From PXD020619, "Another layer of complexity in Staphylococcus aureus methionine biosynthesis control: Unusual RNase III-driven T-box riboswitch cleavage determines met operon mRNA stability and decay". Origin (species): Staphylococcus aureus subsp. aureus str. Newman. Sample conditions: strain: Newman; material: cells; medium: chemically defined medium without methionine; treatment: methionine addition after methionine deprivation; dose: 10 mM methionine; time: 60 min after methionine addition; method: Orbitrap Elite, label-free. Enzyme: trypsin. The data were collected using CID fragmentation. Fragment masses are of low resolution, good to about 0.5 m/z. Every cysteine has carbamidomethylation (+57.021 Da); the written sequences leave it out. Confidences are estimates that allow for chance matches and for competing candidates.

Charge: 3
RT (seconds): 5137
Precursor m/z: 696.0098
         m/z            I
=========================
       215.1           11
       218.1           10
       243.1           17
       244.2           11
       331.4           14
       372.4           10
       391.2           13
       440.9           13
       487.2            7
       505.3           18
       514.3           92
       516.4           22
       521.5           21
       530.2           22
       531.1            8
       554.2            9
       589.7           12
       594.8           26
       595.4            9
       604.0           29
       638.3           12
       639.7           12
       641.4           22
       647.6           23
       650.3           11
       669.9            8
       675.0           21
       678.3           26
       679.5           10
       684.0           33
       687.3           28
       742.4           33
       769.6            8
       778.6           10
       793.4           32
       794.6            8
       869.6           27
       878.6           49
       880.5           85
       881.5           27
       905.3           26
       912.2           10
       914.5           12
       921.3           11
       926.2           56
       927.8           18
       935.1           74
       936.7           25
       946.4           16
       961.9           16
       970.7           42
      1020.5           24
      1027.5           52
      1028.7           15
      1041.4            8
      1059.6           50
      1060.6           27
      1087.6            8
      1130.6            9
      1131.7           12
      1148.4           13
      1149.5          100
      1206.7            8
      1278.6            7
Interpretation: TIYHTGDTGLFSDM[+15.9949]SLIAK, probability 99%
Elemental formula: C92H144N22O31S
Calculated mass: 2085.0089 Da
Explained intensity: 61%
Cleavages seen: 10 of 18
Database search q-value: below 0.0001
Species: Staphylococcus aureus
Observed mass: 2085.008 Da
Residues whose order the peaks leave open: T1-I2, Y3-G9, S15-L16
Ions assigned: 514.3 -> y9 2+, 880.5 -> y8, 935.1 -> b17 2+, 926.2 -> b17-H2O 2+, 1027.5 -> y9, 1059.6 -> b10, 878.6 -> b16 2+, 970.7 -> b18 2+, 793.4 -> y7, 604.0 -> b11 2+, 1060.6 -> b10 isotope, 869.6 -> b16-H2O 2+, 881.5 -> y8 isotope, 678.3 -> y6, 936.7 -> y17 2+, 647.6 -> b12 2+, 530.2 -> b10 2+, 521.5 -> b10-H2O 2+, 505.3 -> y9-H2O 2+, 946.4 -> b9, 1028.7 -> y9 isotope, 331.4 -> y3, 440.9 -> y8 2+, 638.3 -> b12-H2O 2+, 215.1 -> b2, 778.6 -> b14 2+, 218.1 -> y2, 679.5 -> y6 isotope, 769.6 -> b14-H2O 2+, 794.6 -> y7 isotope, 1206.7 -> b11, 487.2 -> a4